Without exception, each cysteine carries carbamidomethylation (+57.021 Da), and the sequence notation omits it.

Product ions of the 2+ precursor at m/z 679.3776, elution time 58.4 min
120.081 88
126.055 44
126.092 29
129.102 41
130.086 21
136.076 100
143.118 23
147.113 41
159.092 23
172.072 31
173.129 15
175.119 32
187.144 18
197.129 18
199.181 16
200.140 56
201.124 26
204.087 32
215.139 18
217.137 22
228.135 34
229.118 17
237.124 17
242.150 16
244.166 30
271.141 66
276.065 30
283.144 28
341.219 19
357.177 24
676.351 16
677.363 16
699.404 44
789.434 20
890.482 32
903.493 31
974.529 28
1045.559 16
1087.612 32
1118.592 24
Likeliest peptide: NGVLAGFPVDQLK 99%
Monoisotopic mass: 1356.7402 Da
Share of listed intensity explained: 39%
Observed mass: 1356.741 Da
Identified fragments: 147.113 [y1], 699.404 [y6], 903.493 [y8], 974.529 [y9], 1087.612 [y10], 172.072 [b2], 271.141 [b3], 129.102 [y1-H2O], 130.086 [y1-NH3], 242.150 [int LAG], 341.219 [int GVLA], 357.177 [int DQL], 120.081 [imm(F)]

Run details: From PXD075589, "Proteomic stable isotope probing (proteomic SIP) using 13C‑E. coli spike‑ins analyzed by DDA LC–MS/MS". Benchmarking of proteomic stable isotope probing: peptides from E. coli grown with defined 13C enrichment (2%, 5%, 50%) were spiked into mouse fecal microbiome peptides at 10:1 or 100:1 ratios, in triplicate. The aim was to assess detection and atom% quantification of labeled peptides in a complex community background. Recorded for this sample: organism: mouse gut microbiome with Escherichia coli spike-in; material: feces peptides spiked with E. coli peptides; treatment: 13C-labeled E. coli peptide spike-in; dose: 2 atom% 13C. Digested with trypsin. Acquired on Orbitrap Fusion with HCD.